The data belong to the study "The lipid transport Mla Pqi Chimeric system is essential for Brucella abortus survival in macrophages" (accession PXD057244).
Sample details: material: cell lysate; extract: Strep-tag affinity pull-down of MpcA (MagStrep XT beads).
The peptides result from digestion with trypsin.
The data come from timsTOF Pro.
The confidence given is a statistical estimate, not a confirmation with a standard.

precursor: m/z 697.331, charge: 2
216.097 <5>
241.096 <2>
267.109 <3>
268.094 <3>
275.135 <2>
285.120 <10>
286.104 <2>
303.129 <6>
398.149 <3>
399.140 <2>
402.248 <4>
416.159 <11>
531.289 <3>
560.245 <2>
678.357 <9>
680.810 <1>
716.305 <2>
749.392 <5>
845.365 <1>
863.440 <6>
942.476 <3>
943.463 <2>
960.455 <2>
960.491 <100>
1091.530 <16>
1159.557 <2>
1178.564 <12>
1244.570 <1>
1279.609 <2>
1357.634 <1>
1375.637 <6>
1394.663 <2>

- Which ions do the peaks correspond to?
  216.10 [b2] | 275.14 [a3] | 285.12 [b3-H2O] | 286.10 [b3-NH3] | 303.13 [b3] | 402.25 [y4] | 416.16 [b4-H2O] | 531.29 [y5] | 678.36 [y6] | 716.31 [b7] | 749.39 [y7] | 845.37 [b8-H2O] | 863.44 [y8] | 942.48 [y9-H2O] | 943.46 [y9-NH3] | 960.49 [y9] | 1091.53 [y10] | 1178.56 [y11] | 1279.61 [y12]

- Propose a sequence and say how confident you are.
  NTSMPNAFEGAVR
Reliability: very strong